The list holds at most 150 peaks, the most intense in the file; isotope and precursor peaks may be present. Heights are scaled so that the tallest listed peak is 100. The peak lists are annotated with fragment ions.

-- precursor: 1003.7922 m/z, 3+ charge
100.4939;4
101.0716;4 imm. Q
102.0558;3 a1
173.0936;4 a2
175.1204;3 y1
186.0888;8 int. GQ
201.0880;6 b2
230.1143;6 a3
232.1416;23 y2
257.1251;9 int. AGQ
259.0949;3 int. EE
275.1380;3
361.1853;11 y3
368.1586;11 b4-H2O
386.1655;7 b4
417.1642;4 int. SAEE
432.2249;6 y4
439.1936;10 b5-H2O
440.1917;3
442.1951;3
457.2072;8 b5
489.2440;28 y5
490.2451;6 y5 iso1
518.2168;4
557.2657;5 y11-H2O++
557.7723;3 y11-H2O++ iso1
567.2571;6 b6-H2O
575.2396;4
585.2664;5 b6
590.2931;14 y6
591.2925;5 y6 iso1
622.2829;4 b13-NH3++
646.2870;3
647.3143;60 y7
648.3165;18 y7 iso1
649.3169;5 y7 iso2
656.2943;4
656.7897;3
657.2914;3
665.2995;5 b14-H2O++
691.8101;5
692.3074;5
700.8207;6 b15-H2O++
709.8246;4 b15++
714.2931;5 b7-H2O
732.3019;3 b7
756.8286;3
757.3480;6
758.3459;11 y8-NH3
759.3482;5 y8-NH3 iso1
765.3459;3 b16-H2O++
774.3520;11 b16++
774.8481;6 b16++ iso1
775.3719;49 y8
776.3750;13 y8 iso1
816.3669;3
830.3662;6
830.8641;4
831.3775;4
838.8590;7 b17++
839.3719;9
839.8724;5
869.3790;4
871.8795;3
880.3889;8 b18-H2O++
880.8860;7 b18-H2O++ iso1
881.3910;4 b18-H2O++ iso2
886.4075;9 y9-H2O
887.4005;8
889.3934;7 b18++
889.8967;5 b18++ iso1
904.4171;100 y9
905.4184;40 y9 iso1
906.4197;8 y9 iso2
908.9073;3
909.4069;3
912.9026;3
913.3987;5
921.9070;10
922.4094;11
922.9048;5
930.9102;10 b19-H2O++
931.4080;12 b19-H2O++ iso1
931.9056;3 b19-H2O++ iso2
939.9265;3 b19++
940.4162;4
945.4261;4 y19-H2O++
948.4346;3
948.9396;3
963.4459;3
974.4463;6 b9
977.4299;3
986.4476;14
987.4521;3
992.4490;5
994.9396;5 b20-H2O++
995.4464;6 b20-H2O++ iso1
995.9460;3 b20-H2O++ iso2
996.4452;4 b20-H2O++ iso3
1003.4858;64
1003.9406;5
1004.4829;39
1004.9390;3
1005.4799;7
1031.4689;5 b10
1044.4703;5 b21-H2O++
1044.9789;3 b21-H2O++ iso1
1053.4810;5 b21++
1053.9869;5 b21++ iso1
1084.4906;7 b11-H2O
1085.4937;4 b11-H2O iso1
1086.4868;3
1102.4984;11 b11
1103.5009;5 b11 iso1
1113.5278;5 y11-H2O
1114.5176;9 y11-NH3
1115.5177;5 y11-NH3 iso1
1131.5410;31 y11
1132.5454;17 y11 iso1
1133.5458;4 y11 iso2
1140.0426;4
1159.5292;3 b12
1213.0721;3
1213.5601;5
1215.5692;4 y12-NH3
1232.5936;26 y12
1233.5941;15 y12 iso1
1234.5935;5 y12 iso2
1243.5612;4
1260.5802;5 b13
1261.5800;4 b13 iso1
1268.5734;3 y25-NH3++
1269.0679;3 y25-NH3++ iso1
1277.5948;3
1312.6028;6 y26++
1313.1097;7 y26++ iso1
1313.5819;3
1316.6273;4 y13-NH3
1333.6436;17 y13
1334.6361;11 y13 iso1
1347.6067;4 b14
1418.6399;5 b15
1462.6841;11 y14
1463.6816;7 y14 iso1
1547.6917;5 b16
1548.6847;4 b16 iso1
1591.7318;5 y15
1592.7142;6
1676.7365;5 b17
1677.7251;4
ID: EAGQAQM(ox)NKGAGTSAEETTQVEQGTGAEGR
How sure: 0.99
Mods: oxidation on M7; Calculated monoisotopic mass: 3008.3377 Da; Precursor mass error: +5.7 ppm; Explained intensity: 74%; Backbone bonds with an ion: 25 of 29; Organism: Acididesulfobacillus acetoxydans; Residues the ladder does not order: E1-A2, G3-Q4, N8-K9, Q20-V21

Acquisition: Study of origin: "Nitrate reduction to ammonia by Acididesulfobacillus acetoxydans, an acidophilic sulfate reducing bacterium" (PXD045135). Sample from Acididesulfobacillus acetoxydans. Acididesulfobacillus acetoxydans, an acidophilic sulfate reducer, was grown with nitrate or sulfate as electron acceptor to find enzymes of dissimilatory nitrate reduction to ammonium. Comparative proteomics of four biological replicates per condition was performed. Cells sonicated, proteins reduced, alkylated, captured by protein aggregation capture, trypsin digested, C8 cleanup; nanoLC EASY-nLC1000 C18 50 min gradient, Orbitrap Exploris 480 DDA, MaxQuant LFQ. Sample details: strain: DSM 29876; material: cells; medium: anoxic basal medium with glycerol and yeast extract; time: mid-exponential phase; treatment: sulfate as electron acceptor (20 mM sulfate). Digestion of the proteins employed trypsin. The spectra come from Orbitrap Exploris 480, and fragmentation was by HCD.